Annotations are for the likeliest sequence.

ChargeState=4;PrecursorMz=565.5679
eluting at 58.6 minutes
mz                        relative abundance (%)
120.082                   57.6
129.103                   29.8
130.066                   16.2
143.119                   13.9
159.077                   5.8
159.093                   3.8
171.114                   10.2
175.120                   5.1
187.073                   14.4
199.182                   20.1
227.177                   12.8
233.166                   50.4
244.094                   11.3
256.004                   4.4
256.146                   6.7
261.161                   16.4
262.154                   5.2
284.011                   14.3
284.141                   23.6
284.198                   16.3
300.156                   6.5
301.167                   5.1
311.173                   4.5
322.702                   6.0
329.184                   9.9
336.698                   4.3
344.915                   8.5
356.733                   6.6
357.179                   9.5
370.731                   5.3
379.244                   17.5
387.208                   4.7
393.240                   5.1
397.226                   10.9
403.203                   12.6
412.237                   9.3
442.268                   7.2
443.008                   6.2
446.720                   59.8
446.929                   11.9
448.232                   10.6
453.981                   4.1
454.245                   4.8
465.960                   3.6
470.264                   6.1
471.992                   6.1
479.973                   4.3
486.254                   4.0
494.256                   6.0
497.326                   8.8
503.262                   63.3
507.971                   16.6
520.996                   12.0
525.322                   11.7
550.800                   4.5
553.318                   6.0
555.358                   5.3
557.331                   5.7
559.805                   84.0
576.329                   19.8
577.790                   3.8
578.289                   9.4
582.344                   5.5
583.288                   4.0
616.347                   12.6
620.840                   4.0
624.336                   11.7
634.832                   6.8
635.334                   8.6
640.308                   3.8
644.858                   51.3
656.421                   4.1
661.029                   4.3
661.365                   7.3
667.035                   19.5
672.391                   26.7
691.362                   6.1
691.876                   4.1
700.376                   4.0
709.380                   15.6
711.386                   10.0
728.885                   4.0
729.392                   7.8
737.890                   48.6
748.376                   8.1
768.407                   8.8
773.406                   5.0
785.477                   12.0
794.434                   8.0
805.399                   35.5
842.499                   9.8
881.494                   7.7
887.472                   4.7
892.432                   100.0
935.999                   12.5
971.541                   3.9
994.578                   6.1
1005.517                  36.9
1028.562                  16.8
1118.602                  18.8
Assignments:
m/z 175.120: y1 +R
m/z 262.154: y2 +S
m/z 448.232: y3 +W
m/z 576.329: y4 +K
m/z 691.362: y5 +D
m/z 748.376: y6 +G
m/z 805.399: y7 +G
m/z 403.203: y7^2
m/z 892.432: y8 +S
m/z 446.720: y8^2
m/z 1005.517: y9 +L
m/z 503.262: y9^2
m/z 1118.602: y10 +L
m/z 559.805: y10^2
m/z 616.347: y11^2 +I
m/z 644.858: y12^2 +G
m/z 709.380: y13^2 +E
m/z 737.890: y14^2 +G
m/z 794.434: y15^2 +L
m/z 887.472: y16^2 +W
m/z 935.999: y17^2 +P
m/z 624.336: y17^3
m/z 667.035: y18^3 +K
m/z 261.161: b2 +FL
m/z 672.391: b5 +KPW
m/z 336.698: b5^2
m/z 785.477: b6 +L
m/z 393.240: b6^2
m/z 842.499: b7 +G
m/z 971.541: b8 +E
m/z 1028.562: b9 +G
m/z 494.256: y9-18^2
m/z 550.800: y10-18^2
m/z 700.376: y13-18^2
m/z 728.885: y14-18^2
m/z 233.166: a2
m/z 143.119: internal-LG-28
m/z 159.077: internal-GE-28
m/z 171.114: internal-LG
m/z 187.073: internal-GE
m/z 199.182: internal-IL-28
m/z 227.177: internal-IL
m/z 244.094: internal-GEG
m/z 256.146: internal-PW-28
m/z 284.141: internal-PW
m/z 284.198: internal-GIL
m/z 300.156: internal-LGE
m/z 357.179: internal-LGEG
m/z 397.226: internal-PWL
m/z 412.237: internal-KPW
m/z 454.245: internal-PWLG
m/z 525.322: internal-LKPW
m/z 583.288: internal-PWLGE
m/z 640.308: internal-PWLGEG
m/z 120.082: imm F
m/z 159.093: imm W
Putative peptide: FLKPWLGEGILLSGGDKWSR (99%)
PTMs: none
Intensity explained: 76%
Backbone bonds with an ion: 18 of 19
Protein: Cytochrome P450 4F12 (CYP4F12, Q9HCS2)
Observed mass: 2258.242 Da
Residues whose order the peaks leave open: F1-L2

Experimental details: Sample: Homo sapiens. Protein digestion was performed with trypsin. Acquired with HCD fragmentation.